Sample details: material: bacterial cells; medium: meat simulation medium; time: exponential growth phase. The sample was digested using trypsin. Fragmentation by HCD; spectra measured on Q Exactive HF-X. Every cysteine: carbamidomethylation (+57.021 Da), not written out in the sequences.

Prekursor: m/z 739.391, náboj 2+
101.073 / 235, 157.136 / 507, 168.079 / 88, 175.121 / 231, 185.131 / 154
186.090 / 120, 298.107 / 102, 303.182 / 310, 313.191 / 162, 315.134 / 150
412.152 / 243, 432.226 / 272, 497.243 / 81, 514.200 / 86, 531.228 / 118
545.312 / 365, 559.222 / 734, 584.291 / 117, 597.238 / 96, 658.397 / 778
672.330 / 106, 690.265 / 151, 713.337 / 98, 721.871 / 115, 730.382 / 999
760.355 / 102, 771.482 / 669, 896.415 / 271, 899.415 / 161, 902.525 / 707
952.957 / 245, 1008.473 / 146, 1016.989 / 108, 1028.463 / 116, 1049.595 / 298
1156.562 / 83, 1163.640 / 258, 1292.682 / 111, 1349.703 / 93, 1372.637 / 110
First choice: QGENFMILLEQR
Confidence: 0.99
Next best: none
Formula: C64H104N18O20S
Theoretical neutral mass: 1476.7395 Da
Matched intensity: 70%
Source protein: Small ribosomal subunit protein uS4 (rpsD, A0A1D2KMZ7)
Residues: 82-93
Measured neutral mass: 1476.767 Da
Stretches of unproven order: none
Explained peaks: 730.382 [precursor-H2O++], 658.397 [y5], 559.222 [b5-NH3], 902.525 [y7], 771.482 [y6], 545.312 [y4], 303.182 [y2], 1049.595 [y8], 432.226 [y3], 1163.640 [y9], 412.152 [b4-NH3], 101.073 [a1], 175.121 [y1], 690.265 [b6-NH3], 315.134 [b3], 186.090 [b2], 1292.682 [y10], 298.107 [b3-NH3], 1349.703 [y11], 168.079 [b2-H2O]